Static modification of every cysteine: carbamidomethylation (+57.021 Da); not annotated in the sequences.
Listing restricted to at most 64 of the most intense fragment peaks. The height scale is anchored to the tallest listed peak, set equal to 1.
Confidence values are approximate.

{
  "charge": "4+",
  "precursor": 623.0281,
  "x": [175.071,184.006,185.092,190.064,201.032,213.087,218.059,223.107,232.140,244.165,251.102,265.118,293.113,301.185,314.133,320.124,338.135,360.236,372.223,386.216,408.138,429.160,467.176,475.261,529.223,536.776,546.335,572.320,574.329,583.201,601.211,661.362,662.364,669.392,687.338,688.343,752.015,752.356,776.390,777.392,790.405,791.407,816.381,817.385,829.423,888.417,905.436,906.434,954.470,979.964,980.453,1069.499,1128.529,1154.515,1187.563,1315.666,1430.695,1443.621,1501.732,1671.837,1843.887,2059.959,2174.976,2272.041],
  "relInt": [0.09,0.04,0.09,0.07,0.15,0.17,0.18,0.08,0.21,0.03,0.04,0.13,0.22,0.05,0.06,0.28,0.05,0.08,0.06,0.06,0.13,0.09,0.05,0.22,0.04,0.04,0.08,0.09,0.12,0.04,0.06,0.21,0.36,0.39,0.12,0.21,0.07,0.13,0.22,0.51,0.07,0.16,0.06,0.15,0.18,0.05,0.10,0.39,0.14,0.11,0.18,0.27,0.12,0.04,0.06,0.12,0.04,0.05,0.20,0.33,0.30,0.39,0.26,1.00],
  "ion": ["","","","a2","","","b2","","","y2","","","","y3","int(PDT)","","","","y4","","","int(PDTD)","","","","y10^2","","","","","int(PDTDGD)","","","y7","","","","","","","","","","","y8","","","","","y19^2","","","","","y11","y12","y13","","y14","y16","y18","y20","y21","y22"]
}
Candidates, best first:
- GCPDTDGDGIADKDDKCPTVAGPK	0.99
PTMs: only the fixed ones; Formula: C100H161N29O41S2; Monoisotopic mass: 2488.0846 Da; Error: -0.5 ppm; Explained intensity: 40%; Residues the ladder does not order: G1-C2, G7-D8, G9-I10, D15-K16, P18-V20, P23-K24

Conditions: Sample: Flavobacterium johnsoniae. The sample: strain: CJ1827 (streptomycin-resistant derivative of ATCC 17061); material: cell lysate; medium: Casitone Yeast Extract (CYE); extract: anti-GFP co-immunoprecipitation after DSSO cross-linking. The peptides come from proteins digested with trypsin. Instrument | Q Exactive Plus. Charge deconvolution was applied to those fragments whose charge was readable.